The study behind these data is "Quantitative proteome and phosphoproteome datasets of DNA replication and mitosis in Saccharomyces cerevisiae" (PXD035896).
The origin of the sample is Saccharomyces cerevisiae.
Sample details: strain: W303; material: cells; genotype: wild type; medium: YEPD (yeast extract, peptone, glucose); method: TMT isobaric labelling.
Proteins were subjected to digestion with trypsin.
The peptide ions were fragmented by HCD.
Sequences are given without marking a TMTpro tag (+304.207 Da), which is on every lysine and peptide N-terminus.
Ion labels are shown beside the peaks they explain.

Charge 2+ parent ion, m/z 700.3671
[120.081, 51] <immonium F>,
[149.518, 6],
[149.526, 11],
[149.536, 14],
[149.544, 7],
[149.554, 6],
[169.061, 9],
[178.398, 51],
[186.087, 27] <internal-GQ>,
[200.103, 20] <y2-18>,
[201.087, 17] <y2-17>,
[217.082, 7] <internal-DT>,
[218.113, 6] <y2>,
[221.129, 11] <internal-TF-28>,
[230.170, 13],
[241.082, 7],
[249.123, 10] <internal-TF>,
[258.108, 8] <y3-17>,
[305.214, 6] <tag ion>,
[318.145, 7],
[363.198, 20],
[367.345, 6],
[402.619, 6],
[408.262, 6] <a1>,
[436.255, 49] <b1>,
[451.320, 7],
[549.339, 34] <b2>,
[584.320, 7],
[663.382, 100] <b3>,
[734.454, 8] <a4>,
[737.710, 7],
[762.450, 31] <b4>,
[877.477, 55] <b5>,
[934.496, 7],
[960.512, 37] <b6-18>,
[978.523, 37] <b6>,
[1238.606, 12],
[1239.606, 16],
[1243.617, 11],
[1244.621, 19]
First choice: MLNVDTFGQA
Confidence in the match: 99%
Other candidates: nothing close
Mods: only the fixed ones; Matched intensity: 68%; Bonds covered: 7 of 9; Source protein: Protein SCD6 (SCD6, P45978); Position in protein: 270-279; Protein's organism: Saccharomyces cerevisiae